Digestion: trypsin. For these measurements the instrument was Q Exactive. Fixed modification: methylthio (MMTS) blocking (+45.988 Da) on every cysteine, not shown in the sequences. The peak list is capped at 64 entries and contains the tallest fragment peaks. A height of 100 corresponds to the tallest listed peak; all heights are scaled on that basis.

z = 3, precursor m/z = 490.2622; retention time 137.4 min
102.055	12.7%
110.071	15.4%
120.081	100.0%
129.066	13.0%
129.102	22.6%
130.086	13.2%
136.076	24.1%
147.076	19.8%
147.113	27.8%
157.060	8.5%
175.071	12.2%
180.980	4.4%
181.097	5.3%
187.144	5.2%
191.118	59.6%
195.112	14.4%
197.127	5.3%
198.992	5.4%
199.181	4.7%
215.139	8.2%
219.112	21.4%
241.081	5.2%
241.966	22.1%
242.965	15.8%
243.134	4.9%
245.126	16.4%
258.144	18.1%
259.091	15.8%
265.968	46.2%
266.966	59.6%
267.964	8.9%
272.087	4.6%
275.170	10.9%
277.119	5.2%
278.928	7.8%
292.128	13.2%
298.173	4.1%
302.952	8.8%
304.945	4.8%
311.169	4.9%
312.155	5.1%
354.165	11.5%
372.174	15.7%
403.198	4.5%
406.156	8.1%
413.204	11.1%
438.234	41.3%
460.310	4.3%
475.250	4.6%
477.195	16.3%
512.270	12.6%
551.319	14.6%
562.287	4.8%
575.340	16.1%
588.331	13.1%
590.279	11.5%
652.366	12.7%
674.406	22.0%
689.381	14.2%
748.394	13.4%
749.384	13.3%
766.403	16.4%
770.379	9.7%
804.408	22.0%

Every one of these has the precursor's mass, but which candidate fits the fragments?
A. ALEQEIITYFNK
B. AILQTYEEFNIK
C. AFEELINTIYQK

Selected: C, AFEELINTIYQK. Matching the b and y ions to the spectrum gives 1 for A, 1 for B and 9 for C.

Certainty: very high, 99%
Fragment ions: 120.081: imm. F; 191.118: a2; 438.234: y3; 147.113: y1; 136.076: imm. Y; 129.102: y1-H2O; 219.112: b2; 258.144: y2-NH3; 766.403: y6; 477.195: b4; 259.091: int. EE; 372.174: int. EEL; 551.319: y4; 748.394: y6-H2O; 749.384: y6-NH3; 292.128: int. YQ; 130.086: y1-NH3; 102.055: imm. E; 652.366: y5; 354.165: int. EEL-H2O; 590.279: b5; 275.170: y2; 215.139: int. TI; 406.156: int. FEE; 197.127: int. TI-H2O; 277.119: int. FE; 187.144: int. TI-CO; 241.081: int. EE-H2O; 243.134: int. EL; 562.287: a5